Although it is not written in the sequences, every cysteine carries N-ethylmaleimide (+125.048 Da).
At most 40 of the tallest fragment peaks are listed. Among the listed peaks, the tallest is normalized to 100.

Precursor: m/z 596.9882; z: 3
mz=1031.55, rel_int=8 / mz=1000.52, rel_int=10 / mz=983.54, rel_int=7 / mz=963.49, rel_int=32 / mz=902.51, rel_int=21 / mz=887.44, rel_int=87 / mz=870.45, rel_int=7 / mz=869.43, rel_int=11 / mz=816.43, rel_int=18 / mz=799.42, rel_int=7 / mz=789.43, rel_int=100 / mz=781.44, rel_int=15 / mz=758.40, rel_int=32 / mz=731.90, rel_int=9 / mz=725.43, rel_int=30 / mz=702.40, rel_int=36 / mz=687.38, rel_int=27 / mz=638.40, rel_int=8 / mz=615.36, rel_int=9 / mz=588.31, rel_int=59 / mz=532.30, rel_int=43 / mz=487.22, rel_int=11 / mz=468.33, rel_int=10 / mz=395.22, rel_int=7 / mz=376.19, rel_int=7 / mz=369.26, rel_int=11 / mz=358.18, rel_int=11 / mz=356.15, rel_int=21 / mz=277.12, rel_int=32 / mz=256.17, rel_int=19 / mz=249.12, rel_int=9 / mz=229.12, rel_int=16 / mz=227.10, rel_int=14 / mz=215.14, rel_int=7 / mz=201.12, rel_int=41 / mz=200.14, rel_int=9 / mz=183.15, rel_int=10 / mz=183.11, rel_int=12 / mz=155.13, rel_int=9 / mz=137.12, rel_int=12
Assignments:
- 155.13: y1 +K[+8.0142]
- 256.17: y2 +T
- 369.26: y3 +L
- 468.33: y4 +V
- 615.36: y5 +M[+15.9949]
- 702.40: y6 +S
- 789.43: y7 +S
- 395.22: y7 2+
- 902.51: y8 +I
- 1031.55: y9 +E
- 532.30: b4
- 758.40: b6 +PE
- 887.44: b7 +E
- 1000.52: b8 +I
- 137.12: y1-H2O
- 638.40: y6-CH4SO
- 725.43: y7-CH4SO
- 869.43: b7-H2O
- 183.11: int(IS-H2O)
- 201.12: int(IS)
- 215.14: int(LT)
- 227.10: int(PE)
- 249.12: int(TF)
- 356.15: int(PEE)
First choice: K[+8.0142]TFFPEEISSM[+15.9949]VLTK[+8.0142], 99%
Mods: a heavy SILAC label on K1, oxidation on M11 and a heavy SILAC label on K15
Molecular formula: C69[13C]12H129N13[15N]4O25S
Theoretical neutral mass: 1787.9350 Da
Precursor error: +4.3 ppm
Intensity explained: 67%
Cleavages seen: 10 of 14
Species: Drosophila melanogaster
Precursor neutral mass: 1787.943 Da

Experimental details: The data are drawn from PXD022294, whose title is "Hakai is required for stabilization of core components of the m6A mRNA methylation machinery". Sampled organism(s): Drosophila melanogaster. The sample: strain: S2R+; material: cells; silac mix: Hakai knockdown (heavy) vs lacZ control knockdown (light), forward. Digestion was done with trypsin. Recorded with HCD fragmentation (instrument: Q Exactive Plus).